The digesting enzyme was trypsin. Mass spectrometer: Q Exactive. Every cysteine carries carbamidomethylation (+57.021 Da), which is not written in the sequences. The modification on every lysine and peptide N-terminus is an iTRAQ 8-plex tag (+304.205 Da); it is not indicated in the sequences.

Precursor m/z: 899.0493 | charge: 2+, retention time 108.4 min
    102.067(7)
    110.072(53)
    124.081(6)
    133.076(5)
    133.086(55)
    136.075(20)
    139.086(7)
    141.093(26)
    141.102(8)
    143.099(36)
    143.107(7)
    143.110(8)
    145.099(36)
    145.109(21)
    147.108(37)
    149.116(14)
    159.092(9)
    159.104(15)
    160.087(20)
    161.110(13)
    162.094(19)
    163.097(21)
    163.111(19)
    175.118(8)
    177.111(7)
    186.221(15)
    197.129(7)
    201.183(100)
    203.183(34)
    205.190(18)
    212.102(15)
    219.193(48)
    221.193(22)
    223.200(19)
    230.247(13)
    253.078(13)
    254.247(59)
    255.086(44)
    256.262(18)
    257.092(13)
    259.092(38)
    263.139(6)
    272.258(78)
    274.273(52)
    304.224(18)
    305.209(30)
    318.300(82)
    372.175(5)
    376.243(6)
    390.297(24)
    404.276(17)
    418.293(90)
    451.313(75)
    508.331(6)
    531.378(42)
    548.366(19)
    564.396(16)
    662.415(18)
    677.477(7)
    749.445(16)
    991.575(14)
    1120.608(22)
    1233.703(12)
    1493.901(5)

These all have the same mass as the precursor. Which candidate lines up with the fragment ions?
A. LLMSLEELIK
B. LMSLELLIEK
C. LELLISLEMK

Answer: A (LLMSLEELIK). Matches (b and y ions) = 10 for A, 4 for B and 2 for C.

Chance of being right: 99%
Matched peaks: b1 418.29; y1 451.31; b2 531.38; whole tag 305.21; a1 390.30; b7 1120.61; b3 662.42; y2 564.40; b4 749.45; b6 991.58; b8 1233.70; y3 677.48; internal LEE 372.18